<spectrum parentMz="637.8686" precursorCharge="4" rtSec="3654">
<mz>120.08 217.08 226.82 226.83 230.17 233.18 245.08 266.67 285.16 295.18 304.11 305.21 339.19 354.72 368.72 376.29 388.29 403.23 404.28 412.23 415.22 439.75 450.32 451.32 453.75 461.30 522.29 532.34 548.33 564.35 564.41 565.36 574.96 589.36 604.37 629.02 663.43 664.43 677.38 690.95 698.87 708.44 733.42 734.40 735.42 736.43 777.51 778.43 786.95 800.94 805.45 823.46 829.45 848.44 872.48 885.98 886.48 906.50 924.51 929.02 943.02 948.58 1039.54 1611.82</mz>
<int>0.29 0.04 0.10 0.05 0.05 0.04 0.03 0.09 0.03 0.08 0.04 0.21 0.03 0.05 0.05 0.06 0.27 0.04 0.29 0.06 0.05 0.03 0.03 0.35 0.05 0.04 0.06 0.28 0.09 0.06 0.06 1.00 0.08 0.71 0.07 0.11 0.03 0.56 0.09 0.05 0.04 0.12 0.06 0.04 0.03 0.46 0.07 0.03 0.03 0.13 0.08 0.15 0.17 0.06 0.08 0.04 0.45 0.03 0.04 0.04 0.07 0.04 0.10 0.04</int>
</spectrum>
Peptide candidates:
#1 [TMTpro]-VQGFSTDEK[TMTpro]GNIVNK[TMTpro] | high
Theoretical neutral mass: 2547.4478 Da
Intensity explained: 77%
Backbone bonds with an ion: 14 of 14
Observed mass: 2547.445 Da
Order not fixed by the main ion series: none
Fragment assignments:
- y2, 565.36
- b3, 589.36
- y3, 664.43
- b4, 736.43
- b11++, 886.48
- y1, 451.32
- b1, 404.28
- immonium F, 120.08
- b2, 532.34
- intact tag, 305.21
- b10++, 829.45
- b5, 823.46
- b9++, 800.94
- a4, 708.44
- b7, 1039.54
- y2-NH3, 548.33
- int. DEK[TMTpro], 677.38
- b5-H2O, 805.45
- y4, 777.51
- int. K[TMTpro]GN, 604.37
- b12++, 943.02
- int. EK[TMTpro]GN, 733.42
- a1, 376.29
- y7++, 690.95
- b6, 924.51
- int. TD, 217.08
- int. DEK[TMTpro]G, 734.40
- int. STD, 304.11
- y6, 948.58
- int. TDEK[TMTpro], 778.43
- int. GNI, 285.16
- int. DE, 245.08
- b6-H2O, 906.50

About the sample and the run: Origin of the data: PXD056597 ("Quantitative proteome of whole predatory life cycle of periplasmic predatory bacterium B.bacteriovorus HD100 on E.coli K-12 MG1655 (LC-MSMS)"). Biological source: Bdellovibrio bacteriovorus HD100. Experimental condition: strain: HD100 and K-12 MG1655; material: cell pellet; genotype: wild type; medium: Ca/HEPES buffer. The proteins had been digested by trypsin. Instrument of acquisition: Orbitrap Fusion Lumos.